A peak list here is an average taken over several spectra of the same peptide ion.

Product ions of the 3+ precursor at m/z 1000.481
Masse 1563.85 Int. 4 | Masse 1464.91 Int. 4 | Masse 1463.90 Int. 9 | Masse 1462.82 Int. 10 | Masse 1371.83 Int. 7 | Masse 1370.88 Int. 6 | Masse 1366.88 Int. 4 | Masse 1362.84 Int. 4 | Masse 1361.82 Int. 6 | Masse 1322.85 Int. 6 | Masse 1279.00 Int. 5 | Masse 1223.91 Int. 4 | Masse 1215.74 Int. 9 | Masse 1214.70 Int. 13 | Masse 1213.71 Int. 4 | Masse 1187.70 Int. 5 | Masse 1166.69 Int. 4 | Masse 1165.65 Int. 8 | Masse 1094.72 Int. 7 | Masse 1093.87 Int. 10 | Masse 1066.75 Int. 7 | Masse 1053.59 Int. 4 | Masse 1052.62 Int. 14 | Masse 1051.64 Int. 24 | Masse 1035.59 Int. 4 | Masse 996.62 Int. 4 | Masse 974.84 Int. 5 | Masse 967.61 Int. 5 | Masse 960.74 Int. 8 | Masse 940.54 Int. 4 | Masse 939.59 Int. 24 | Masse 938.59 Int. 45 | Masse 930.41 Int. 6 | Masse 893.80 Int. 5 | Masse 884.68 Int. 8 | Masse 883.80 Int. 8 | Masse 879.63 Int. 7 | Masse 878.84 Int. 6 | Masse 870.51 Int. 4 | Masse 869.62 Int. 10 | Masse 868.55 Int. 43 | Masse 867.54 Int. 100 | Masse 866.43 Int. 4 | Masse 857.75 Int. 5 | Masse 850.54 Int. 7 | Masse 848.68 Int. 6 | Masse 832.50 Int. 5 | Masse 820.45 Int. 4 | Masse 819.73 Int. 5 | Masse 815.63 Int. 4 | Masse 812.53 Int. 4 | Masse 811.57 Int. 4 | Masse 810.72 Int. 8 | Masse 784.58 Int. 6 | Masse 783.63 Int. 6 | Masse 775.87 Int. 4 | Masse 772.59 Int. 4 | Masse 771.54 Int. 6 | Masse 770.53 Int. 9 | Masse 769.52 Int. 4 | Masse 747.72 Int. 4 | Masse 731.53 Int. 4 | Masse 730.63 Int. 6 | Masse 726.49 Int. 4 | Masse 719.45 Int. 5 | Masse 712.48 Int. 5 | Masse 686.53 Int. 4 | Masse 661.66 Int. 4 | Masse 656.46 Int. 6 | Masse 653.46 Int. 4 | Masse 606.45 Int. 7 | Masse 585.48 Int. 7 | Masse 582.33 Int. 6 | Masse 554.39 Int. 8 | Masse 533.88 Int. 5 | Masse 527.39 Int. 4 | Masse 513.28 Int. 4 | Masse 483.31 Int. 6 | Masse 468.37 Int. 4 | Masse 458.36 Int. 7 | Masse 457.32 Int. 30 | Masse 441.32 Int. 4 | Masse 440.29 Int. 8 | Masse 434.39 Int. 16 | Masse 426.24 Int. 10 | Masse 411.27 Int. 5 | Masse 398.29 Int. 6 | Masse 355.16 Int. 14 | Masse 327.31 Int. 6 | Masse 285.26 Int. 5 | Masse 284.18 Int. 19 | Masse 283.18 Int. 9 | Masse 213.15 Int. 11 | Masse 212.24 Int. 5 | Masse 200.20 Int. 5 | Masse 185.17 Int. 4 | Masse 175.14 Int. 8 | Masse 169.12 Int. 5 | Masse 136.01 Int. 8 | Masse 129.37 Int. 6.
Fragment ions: y1 +R = 175.14, y4 +PGQ = 457.32, y5 +Q = 585.48, y6 +A = 656.46, y7 +N = 770.53, y8 +P = 867.54, y8++ = 434.39, y9 +A = 938.59, y10 +L = 1051.64, y11 +Y = 1214.70, y12 +F = 1361.82, y20++ = 1035.59, b2 +AP = 169.12, b3 +D = 284.18, b4 +A = 355.16, b5 +A = 426.24, b9 = 930.41, b13 = 1322.85, b14++ +D = 719.45, y4-NH3 = 440.29, b18-H2O++ = 884.68, a5 = 398.29, y4 isotope = 458.36, y8 isotope = 868.55, y9 isotope = 939.59, y10 isotope = 1052.62, y11 isotope = 1215.74, y12 isotope = 1362.84
Sequence: APDAAQ[+0.9840]VEFHVGVDGGSFYLAPNAQPGQR
Est. probability: 0.90
Close rivals: APDAAQVEFHVGVDGGSFYLAPN[+0.9840]AQPGQR - 0.10
Localization is not certain.
Mods: deamidation on Q6
Molecular formula: C133H195N37O43
Explained intensity: 53%
Backbone bonds with an ion: 17 of 28
Residues the ladder does not order: A1-P2, Q6-F9, H10-V13, G15-S17, P26-Q28

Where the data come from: This one is from Zea mays. Tandem mass spectra were obtained by HCD. Fragment masses are of low resolution, good to about 0.5 m/z.